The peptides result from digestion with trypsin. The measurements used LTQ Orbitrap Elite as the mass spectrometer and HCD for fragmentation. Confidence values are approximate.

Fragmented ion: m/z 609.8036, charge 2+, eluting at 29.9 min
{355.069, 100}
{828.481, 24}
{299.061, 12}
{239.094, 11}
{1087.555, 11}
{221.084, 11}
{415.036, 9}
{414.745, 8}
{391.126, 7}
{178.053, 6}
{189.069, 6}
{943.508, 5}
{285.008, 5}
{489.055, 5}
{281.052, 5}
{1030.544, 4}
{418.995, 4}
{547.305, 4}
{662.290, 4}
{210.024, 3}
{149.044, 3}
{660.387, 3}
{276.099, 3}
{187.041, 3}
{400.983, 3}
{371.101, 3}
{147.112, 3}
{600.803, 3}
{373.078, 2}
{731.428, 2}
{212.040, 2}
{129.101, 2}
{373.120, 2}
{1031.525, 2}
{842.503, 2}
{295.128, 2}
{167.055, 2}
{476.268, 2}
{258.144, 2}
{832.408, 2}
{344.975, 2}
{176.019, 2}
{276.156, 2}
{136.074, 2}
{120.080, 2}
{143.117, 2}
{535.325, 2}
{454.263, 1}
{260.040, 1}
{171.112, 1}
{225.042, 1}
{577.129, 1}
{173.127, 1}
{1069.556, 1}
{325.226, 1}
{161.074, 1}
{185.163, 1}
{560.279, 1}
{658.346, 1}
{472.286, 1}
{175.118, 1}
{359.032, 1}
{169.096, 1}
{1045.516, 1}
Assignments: 147.112 is y1 +K, 276.156 is y2 +E, 476.268 is y4 +TV, 547.305 is y5 +A, 660.387 is y6 +L, 731.428 is y7 +A, 828.481 is y8 +P, 414.745 is y8^2, 943.508 is y9 +D, 1030.544 is y10 +S, 1087.555 is y11 +G, 189.069 is b2 +MG, 276.099 is b3 +S, 391.126 is b4 +D, 129.101 is y1-H2O, 258.144 is y2-H2O, 1069.556 is y11-H2O, 373.120 is b4-H2O, 161.074 is a2, 600.803 is precursor-H2O^2, 454.263 is int. PALAT
Interpretation: MGSDPALATVEK
ID confidence: 99%
Elemental formula: C51H87N13O19S | Theoretical neutral mass: 1217.5962 Da | Mass error: -2.9 ppm | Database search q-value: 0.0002 | Stretches of unproven order: T9-V10